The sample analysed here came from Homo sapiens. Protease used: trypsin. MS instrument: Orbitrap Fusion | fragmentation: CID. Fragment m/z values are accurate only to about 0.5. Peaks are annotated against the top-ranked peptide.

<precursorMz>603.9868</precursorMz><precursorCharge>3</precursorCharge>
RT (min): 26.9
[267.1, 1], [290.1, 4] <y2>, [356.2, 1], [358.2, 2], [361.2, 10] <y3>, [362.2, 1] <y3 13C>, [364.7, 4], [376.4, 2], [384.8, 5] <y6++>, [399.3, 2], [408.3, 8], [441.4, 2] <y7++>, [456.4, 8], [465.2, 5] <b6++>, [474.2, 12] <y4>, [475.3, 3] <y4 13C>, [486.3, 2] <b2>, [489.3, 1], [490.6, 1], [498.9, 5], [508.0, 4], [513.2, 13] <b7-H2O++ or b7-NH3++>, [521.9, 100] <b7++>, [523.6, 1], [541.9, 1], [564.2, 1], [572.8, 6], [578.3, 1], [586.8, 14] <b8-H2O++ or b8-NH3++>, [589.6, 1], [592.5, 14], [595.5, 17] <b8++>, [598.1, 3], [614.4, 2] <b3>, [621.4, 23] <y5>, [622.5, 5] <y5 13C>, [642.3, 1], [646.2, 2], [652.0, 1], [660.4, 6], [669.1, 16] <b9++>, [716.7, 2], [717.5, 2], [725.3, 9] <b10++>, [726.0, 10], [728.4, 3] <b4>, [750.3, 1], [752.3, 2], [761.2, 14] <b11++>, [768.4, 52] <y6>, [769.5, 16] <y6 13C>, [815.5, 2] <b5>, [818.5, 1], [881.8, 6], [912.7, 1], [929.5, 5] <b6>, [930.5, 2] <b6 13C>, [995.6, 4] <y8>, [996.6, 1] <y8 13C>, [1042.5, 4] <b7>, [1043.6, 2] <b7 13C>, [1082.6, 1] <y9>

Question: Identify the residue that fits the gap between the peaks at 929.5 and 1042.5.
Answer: The spacing comes out at 113.0. That corresponds to leucine or isoleucine (L/I), residue mass 113.1.

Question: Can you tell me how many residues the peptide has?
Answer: It has 13 residues.

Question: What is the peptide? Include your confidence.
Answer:
* [TMT6plex]-QQQNSNIFFLADR (prob. 99%)

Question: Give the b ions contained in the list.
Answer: b2, b3, b4, b5, b6, b7, b8, b9, b10 and b11.

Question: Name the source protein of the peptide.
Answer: ASNSD1 upstream open reading frame protein (ASDURF, L0R819), residues 53 to 65.